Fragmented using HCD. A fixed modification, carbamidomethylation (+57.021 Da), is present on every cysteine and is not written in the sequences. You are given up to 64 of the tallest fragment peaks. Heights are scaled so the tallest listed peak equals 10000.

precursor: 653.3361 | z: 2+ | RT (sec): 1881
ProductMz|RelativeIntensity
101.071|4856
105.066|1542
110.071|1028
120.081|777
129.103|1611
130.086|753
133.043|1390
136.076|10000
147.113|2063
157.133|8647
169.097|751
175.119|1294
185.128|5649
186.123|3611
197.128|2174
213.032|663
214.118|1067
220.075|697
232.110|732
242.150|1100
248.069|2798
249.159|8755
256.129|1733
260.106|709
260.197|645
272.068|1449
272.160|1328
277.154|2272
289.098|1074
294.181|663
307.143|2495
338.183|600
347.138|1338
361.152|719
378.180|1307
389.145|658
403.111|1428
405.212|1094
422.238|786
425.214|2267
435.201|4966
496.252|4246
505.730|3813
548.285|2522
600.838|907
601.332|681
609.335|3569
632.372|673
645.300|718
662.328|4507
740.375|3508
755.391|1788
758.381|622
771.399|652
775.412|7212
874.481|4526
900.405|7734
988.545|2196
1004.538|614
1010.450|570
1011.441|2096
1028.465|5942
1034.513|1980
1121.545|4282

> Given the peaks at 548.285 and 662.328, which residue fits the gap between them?
Between the peaks lies a gap of 114.043, matching asparagine (N), for which the residue mass is 114.043.

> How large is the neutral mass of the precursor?
The value is 1304.658 Da, the product of (m/z − 1.00728) and 2.

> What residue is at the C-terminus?
Lysine, symbol K.

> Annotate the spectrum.
147.113: y1, 307.143: y2, 378.180: y3, 435.201: y4, 548.285: y5, 662.328: y6, 775.412: y7, 874.481: y8, 1034.513: y9, 1121.545: y10, 185.128: b2, 272.160: b3, 758.381: b7, 129.103: y1-H2O, 130.086: y1-NH3, 361.152: y3-NH3, 645.300: y6-NH3, 740.375: b7-H2O, 157.133: a2, 242.150: int(IGA), 289.098: int(GAC), 347.138: int(SCV), 133.043: Imm-C(cam)

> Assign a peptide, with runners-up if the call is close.
ALSCVLNIGACK
Confidence: 0.99
Further peaks fit a co-eluting peptide: YLQCMLASYR/2 at m/z 652.81, with 175.119: y1, 277.154: b2, 338.183: y2, 405.212: b3, 425.214: y3, 496.252: y4, 609.335: y5, 900.405: y7, 1028.465: y8